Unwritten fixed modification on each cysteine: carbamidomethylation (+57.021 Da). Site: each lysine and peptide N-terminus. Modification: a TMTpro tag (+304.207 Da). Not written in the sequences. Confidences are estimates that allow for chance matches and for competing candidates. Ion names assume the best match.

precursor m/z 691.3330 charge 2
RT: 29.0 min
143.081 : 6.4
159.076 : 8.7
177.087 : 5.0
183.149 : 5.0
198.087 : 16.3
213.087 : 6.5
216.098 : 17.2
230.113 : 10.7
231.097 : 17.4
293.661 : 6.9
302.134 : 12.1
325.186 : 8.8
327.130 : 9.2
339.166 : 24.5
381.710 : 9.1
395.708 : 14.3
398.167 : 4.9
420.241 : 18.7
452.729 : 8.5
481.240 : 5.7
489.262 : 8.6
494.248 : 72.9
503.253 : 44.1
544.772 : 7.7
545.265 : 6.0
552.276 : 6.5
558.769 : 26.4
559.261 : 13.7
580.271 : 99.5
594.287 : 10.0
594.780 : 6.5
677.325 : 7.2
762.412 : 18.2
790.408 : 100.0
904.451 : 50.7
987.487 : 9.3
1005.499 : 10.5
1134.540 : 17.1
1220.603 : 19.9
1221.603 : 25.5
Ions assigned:
ion	m/z
y_2+	177.087
b_1+	420.241
b_2+	580.271
b_3+	677.325
b_4+	790.408
b_5+	904.451
b_6+	1005.499
b_7+	1134.540
y_2-H2O+	159.076
y_3-H2O+	230.113
b_6-H2O+	987.487
a_2+	552.276
a_4+	762.412
int. AA	143.081
int. NT-H2O	198.087
int. TE-H2O	213.087
int. NT	216.098
int. TE	231.097
int. TEA	302.134
int. PLN	325.186
Candidate sequences:
  DCPLNTEAAS, very strong, 99%
Mods: only the fixed ones
Molecular formula: C50[13C]7H93N13[15N]2O22S
Mass error: -0.1 ppm
Share of listed intensity explained: 58%
Protein match: AP-1 complex subunit beta-1 (Ap1b1, O35643)
Protein positions: 862-871
Organism: Mus musculus
Observed mass: 1380.651 Da
Cleavage: one end was not made by the enzyme

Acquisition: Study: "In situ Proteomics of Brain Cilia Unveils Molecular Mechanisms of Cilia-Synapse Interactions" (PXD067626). The specimen is from Mus musculus. The sample: extract: streptavidin-enriched biotinylated proteins; fraction: fraction 1. Proteins were cut into peptides with trypsin. Fragmented by HCD.